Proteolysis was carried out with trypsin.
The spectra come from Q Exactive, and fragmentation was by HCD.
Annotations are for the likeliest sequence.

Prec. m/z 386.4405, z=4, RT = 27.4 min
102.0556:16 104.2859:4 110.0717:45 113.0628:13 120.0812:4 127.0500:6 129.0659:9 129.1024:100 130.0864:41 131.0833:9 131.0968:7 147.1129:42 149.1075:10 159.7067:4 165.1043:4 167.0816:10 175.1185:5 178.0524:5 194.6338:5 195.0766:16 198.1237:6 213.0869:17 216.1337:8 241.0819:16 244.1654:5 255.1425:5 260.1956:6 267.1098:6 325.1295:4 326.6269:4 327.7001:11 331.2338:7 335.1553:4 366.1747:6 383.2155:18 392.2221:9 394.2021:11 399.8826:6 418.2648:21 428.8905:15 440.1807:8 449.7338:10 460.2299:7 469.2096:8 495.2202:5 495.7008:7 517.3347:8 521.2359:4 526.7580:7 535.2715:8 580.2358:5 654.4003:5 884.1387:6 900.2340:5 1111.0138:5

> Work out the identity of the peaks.
147.1129 → y(1)
260.1956 → y(2)
331.2338 → y(3)
418.2648 → y(4)
517.3347 → y(5)
654.4003 → y(6)
327.7001 → y(6)^2
392.2221 → y(7)^2
449.7338 → y(8)^2
535.2715 → y(10)^2
399.8826 → y(11)^3
428.8905 → y(12)^3
129.1024 → y(1)-18
130.0864 → y(1)-17
383.2155 → y(7)-18^2
526.7580 → y(10)-17^2
241.0819 → b(2)-18
102.0556 → a(1)
198.1237 → int SK-18
216.1337 → int SK
267.1098 → int EH
366.1747 → int EHV
110.0717 → immonium H

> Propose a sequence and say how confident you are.
EESKGNDEHVSAIK (prob. 0.99)

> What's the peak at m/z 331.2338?
m/z 331.2338 is identified as y(3), representing the last 3 residues (AIK), charge 1+.

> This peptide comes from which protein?
14-3-3 domain-containing protein (LOC112276887, A9SFJ9), residues 74 to 87.

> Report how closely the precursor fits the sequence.
By calculation the m/z is 386.4403, which means an error of +0.5 ppm.

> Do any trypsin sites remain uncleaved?
1 found, after K4.